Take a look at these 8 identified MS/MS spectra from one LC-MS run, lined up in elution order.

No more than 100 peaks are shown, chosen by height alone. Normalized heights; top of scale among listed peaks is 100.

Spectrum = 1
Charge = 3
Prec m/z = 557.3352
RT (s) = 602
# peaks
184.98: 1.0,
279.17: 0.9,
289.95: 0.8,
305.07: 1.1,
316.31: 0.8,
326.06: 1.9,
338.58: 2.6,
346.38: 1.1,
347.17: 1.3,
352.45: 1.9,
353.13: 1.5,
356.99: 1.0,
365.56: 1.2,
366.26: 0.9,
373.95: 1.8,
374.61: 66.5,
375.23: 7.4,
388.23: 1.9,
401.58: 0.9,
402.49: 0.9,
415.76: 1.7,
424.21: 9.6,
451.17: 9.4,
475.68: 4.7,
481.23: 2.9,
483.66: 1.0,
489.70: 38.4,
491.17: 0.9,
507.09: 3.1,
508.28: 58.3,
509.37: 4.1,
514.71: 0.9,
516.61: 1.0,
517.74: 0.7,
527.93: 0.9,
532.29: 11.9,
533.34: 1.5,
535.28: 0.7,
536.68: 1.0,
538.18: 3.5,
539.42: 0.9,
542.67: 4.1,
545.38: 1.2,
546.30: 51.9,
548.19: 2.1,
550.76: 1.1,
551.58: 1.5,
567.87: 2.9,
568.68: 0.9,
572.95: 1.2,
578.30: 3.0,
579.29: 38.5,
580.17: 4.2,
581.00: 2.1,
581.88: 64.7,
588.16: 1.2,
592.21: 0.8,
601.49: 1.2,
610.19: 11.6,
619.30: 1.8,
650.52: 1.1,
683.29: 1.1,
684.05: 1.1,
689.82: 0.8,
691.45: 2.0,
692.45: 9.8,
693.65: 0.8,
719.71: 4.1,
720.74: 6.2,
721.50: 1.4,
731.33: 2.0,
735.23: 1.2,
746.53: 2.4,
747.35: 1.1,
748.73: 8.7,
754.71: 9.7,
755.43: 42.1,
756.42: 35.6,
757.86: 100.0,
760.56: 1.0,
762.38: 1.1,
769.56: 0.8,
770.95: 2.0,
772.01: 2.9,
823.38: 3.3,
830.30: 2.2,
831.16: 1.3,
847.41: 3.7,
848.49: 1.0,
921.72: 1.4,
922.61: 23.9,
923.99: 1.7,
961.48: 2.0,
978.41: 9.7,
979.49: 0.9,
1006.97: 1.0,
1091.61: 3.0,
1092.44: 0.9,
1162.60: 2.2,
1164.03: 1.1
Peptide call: (itraq8)-RATDVMLAGK(itraq8), probability 0.99
Molecular formula: C58[13C]14H128N20[15N]2O20S
Cleavages seen: 7 of 9
Peaks accounted for:
374.61	b4++
424.21	b5++
451.17	y1
489.70	b6++
508.28	y2
509.37	y2 isotope
532.29	b2
533.34	b2 isotope
546.30	b7++
579.29	y3
580.17	y3 isotope
581.88	b8++
610.19	b9++
692.45	y4
693.65	y4 isotope
823.38	y5
847.41	b5
848.49	b5 isotope
922.61	y6
961.48	b6-NH3
978.41	b6
979.49	b6 isotope
1091.61	b7
1092.44	b7 isotope
1162.60	b8

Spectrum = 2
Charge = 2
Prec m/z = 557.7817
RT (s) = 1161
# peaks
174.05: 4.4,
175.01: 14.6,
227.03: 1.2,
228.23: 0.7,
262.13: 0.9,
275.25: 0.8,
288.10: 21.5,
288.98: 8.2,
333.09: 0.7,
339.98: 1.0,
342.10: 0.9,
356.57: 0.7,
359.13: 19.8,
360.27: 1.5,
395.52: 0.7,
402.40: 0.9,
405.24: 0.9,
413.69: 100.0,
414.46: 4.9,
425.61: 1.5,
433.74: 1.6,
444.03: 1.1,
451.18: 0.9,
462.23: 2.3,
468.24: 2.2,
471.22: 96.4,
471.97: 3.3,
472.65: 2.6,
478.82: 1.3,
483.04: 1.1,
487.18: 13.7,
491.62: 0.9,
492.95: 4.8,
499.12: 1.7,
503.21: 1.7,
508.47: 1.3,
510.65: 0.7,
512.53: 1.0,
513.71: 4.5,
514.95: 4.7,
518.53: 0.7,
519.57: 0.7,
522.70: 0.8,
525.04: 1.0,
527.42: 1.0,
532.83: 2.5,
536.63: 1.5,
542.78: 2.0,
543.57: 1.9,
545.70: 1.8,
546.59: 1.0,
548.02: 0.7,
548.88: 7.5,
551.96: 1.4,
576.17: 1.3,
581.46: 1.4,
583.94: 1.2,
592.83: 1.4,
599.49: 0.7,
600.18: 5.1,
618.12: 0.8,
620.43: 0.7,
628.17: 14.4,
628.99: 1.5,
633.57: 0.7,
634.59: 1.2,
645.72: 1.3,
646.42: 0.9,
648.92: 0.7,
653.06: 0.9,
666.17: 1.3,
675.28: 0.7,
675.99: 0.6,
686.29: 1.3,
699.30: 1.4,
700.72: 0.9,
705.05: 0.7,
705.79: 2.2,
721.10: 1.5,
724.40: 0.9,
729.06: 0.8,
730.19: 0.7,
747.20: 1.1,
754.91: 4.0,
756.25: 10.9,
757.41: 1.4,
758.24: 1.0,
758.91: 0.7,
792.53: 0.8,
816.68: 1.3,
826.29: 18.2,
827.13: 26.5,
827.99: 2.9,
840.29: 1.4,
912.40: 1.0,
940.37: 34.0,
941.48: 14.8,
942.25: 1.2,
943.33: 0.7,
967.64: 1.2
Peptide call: (ac)-MDPELQAIR, probability 0.99
Molecular formula: C47H79N13O16S
Cleavages seen: 7 of 8
Peaks accounted for:
174.05	b1
175.01	y1
288.10	y2
288.98	b2
359.13	y3
360.27	y3 isotope
413.69	y7++
462.23	y8-H2O++
471.22	y8++
487.18	y4
514.95	b4
548.88	prec-H2O++
628.17	b5
628.99	b5 isotope
756.25	b6
757.41	b6 isotope
826.29	y7
827.13	b7
827.99	b7 isotope
940.37	b8

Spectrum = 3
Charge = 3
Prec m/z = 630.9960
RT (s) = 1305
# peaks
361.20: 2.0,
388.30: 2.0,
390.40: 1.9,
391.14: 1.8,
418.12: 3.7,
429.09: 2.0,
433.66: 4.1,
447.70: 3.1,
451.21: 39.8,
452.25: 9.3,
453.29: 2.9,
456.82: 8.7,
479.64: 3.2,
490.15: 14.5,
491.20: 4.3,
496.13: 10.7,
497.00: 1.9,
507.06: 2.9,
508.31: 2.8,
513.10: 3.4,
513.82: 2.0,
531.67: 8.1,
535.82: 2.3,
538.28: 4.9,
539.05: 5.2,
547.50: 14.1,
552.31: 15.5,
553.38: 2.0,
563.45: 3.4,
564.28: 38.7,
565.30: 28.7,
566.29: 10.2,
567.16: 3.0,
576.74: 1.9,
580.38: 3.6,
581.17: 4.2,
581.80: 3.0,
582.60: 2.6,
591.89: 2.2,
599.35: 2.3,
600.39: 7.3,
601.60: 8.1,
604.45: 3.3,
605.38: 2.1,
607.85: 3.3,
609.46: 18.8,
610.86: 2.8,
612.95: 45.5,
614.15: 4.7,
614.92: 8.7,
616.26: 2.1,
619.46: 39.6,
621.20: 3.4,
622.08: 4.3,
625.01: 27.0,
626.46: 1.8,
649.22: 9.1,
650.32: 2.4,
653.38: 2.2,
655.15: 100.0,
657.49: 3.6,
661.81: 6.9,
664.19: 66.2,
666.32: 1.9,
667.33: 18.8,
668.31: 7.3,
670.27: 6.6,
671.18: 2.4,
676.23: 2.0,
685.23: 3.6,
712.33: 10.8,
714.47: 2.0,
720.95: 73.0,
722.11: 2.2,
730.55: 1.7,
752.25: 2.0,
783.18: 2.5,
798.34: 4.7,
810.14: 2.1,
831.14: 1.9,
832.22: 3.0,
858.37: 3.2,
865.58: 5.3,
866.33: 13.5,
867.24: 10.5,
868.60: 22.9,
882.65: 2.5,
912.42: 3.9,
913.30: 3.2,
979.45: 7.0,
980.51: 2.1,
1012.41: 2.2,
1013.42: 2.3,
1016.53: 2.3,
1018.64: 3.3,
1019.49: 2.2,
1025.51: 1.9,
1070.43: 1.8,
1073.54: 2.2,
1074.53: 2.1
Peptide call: (itraq8)-AMNMNLNMDTK(itraq8), probability 0.99
Molecular formula: C64[13C]14H135N21[15N]2O24S3
Cleavages seen: 8 of 10
Peaks accounted for:
451.21	y1
452.25	y1 isotope
456.82	y5++
490.15	b6++
547.50	b7++
552.31	y2
553.38	y2 isotope
612.95	b8++
621.20	b3
625.01	prec-H2O+++
649.22	y3-H2O
667.33	y3
668.31	y3 isotope
720.95	b10++
752.25	b4
798.34	y4
866.33	b5
912.42	y5
979.45	b6
980.51	b6 isotope
1025.51	y6

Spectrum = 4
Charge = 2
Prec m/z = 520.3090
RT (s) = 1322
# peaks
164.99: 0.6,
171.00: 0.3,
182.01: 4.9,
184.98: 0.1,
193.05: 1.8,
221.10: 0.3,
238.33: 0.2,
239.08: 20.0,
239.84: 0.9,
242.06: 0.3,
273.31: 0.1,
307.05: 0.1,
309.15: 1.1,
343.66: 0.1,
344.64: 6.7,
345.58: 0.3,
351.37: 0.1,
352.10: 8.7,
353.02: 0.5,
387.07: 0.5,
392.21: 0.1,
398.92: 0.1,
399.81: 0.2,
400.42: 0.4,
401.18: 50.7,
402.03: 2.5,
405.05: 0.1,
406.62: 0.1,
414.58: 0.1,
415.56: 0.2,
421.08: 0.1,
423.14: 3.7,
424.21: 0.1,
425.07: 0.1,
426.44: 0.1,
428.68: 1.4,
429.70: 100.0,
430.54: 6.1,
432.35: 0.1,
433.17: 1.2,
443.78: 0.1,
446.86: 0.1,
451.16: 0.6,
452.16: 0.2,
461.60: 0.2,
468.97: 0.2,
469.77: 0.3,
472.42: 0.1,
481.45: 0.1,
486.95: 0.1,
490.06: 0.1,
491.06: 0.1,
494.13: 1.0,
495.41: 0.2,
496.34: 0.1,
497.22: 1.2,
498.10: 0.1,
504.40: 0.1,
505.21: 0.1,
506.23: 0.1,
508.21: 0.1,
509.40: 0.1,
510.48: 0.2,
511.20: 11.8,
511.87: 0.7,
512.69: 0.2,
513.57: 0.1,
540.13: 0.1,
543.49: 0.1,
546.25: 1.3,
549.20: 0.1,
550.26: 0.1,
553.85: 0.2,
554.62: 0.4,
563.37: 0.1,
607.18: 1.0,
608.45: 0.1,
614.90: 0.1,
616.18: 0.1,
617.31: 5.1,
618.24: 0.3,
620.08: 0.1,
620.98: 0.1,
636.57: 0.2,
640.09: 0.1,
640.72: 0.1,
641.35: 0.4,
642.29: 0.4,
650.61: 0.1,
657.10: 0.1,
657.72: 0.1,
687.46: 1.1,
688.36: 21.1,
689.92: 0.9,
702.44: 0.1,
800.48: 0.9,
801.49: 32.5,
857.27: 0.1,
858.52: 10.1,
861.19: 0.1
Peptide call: (itraq8)-QLAALGY, probability 0.99
Molecular formula: C41[13C]7H78N11[15N]O13
Cleavages seen: 4 of 6
Peaks accounted for:
182.01	y1
239.08	y2
352.10	y3
353.02	y3 isotope
423.14	y4
424.21	y4 isotope
511.20	prec-H2O++
617.31	b3
618.24	b3 isotope
688.36	b4
801.49	b5
858.52	b6

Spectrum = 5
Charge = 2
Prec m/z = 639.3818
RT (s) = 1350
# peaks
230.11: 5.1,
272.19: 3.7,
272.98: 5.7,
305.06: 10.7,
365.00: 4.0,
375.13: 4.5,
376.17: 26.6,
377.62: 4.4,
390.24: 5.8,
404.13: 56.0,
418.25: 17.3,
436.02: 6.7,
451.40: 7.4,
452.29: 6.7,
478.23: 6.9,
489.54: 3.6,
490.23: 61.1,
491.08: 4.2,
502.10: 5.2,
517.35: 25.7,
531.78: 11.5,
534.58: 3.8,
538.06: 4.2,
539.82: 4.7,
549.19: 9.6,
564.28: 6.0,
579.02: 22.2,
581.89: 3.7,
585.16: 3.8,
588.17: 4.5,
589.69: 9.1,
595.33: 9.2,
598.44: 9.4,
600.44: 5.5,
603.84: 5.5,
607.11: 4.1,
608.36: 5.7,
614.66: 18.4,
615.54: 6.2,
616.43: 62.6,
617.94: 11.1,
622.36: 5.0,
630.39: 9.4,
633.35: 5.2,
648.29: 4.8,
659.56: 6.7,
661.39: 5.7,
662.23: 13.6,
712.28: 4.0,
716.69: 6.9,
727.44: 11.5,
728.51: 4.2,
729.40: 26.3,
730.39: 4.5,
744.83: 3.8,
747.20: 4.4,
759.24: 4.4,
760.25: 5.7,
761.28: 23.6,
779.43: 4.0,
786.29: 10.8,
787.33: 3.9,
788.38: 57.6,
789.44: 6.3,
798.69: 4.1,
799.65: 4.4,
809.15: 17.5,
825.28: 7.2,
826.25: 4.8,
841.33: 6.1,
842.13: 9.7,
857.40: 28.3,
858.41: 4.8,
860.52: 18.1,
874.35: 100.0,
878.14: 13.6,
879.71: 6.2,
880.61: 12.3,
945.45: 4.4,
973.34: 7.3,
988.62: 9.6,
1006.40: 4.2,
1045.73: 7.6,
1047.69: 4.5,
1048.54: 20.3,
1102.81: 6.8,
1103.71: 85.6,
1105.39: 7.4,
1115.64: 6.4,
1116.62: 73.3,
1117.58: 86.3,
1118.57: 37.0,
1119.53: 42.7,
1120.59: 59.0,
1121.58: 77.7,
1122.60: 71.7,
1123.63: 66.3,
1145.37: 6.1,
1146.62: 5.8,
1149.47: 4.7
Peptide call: (itraq8)-VLVIQMDR, probability 0.99
Molecular formula: C49[13C]7H100N15[15N]O15S
Cleavages seen: 7 of 7
Peaks accounted for:
272.98	y2-NH3
376.17	a1
404.13	b1
517.35	b2
549.19	y4
598.44	b3-H2O
616.43	b3
630.39	prec-H2O++
662.23	y5
729.40	b4
730.39	b4 isotope
761.28	y6
857.40	b5
858.41	b5 isotope
874.35	y7
988.62	b6
1103.71	b7

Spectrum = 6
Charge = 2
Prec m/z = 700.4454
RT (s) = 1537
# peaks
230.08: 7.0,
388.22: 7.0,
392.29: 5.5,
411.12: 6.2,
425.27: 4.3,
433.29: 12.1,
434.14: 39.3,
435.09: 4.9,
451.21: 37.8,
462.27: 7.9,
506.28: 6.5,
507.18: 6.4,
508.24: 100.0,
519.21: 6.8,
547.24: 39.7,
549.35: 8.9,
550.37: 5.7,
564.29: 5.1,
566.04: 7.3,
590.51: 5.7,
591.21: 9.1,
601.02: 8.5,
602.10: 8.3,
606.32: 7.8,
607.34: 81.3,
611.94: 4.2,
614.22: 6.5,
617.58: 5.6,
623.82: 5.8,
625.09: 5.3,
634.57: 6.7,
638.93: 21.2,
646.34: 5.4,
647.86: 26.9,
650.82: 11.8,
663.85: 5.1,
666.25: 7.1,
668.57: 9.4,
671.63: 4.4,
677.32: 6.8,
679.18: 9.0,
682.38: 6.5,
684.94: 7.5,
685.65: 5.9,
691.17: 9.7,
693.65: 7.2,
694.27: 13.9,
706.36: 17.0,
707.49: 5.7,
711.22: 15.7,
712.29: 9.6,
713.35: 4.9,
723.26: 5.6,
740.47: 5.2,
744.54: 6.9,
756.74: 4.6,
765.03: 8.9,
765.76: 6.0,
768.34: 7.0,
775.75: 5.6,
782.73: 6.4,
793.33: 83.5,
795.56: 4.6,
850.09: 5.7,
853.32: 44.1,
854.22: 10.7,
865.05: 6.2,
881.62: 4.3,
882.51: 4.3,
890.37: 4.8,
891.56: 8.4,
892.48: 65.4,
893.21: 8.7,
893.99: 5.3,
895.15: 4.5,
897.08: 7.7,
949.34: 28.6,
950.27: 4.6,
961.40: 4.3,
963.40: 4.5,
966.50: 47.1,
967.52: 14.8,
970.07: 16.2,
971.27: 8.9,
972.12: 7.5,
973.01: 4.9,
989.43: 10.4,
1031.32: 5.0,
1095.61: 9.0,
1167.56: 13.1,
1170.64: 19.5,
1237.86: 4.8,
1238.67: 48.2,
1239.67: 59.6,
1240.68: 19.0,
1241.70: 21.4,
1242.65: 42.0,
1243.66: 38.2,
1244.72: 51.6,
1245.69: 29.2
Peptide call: (itraq8)-ELFVVGK(itraq8), probability 0.85 / something else, probability 0.15
Molecular formula: C52[13C]14H110N14[15N]2O16
Cleavages seen: 6 of 6
Peaks accounted for:
433.29	y1-H2O
434.14	b1
435.09	b1 isotope
451.21	y1
508.24	y2
519.21	a2
547.24	b2
607.34	y3
666.25	a3
691.17	prec-H2O++
694.27	b3
706.36	y4
707.49	y4 isotope
793.33	b4
853.32	y5
854.22	y5 isotope
892.48	b5
949.34	b6
950.27	b6 isotope
966.50	y6
967.52	y6 isotope

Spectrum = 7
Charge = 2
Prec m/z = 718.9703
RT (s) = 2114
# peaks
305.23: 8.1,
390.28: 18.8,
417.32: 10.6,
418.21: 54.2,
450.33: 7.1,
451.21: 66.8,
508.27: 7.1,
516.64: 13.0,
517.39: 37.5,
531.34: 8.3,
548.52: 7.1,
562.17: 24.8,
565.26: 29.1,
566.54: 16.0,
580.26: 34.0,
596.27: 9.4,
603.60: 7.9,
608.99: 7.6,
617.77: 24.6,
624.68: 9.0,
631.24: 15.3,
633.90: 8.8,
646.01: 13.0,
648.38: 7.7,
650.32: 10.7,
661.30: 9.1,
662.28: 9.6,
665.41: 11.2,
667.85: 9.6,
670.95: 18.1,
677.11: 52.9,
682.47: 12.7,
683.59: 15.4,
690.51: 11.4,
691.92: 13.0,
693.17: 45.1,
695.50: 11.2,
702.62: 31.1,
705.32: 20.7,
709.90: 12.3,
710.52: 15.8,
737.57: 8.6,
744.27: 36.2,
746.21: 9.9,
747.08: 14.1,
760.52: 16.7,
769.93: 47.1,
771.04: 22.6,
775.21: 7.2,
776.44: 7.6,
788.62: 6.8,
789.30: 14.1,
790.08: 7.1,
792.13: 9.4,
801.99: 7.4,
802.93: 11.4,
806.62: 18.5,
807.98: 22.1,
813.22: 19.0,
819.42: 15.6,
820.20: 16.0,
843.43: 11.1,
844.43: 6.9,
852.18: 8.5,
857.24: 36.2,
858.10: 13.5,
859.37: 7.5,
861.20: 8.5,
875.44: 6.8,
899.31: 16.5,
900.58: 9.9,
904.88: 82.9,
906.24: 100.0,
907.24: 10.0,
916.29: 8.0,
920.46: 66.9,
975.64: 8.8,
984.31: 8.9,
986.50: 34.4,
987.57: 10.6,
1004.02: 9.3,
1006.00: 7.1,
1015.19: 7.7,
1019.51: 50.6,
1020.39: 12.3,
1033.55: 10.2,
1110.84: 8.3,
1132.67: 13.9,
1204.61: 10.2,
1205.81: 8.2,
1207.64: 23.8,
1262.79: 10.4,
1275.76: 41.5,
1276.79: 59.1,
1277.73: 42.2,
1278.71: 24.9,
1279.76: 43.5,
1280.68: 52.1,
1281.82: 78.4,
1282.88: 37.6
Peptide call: (itraq8)-LVNLLEK(itraq8), probability 0.99
Molecular formula: C52[13C]14H117N15[15N]2O17
Cleavages seen: 6 of 6
Peaks accounted for:
390.28	a1
418.21	b1
451.21	y1
517.39	b2
580.26	y2
631.24	b3
709.90	prec-H2O++
744.27	b4
920.46	y5
986.50	b6
987.57	b6 isotope
1019.51	y6
1020.39	y6 isotope

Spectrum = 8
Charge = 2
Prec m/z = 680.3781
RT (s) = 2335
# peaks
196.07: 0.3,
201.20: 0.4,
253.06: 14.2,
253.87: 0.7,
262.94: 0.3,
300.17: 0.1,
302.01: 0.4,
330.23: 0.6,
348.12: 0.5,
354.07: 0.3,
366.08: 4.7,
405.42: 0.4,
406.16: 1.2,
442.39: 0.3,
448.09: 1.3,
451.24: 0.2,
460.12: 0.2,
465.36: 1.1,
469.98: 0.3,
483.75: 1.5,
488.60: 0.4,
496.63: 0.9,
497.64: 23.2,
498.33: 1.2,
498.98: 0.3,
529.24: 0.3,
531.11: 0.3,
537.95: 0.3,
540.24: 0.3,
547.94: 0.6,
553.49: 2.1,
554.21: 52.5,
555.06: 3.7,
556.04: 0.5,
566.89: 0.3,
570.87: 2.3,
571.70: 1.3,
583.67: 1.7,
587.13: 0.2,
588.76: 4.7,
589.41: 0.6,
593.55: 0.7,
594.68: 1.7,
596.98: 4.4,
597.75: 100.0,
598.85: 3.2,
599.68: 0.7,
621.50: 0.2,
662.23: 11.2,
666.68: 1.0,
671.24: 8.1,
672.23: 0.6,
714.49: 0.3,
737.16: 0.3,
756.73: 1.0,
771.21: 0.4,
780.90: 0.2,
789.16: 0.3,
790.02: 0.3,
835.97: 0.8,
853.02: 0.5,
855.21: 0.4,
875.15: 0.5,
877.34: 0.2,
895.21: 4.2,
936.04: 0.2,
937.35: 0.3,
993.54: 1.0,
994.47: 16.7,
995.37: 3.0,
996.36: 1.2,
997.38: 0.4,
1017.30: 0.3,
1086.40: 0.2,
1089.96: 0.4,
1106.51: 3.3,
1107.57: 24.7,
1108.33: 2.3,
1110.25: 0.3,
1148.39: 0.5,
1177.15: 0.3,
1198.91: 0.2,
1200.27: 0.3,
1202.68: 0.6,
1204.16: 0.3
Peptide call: (itraq8)-TFINDVLSF, probability 0.99
Molecular formula: C57[13C]7H98N13[15N]O18
Cleavages seen: 2 of 8
Peaks accounted for:
253.06	y2
366.08	y3
671.24	prec-H2O++
994.47	b6
995.37	b6 isotope
1107.57	b7

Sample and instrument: The origin of the sample is Saccharomyces cerevisiae. Proteolytic enzyme: trypsin. Precursor fragmentation: CID. MS2 resolution: low (0.5 m/z tolerance).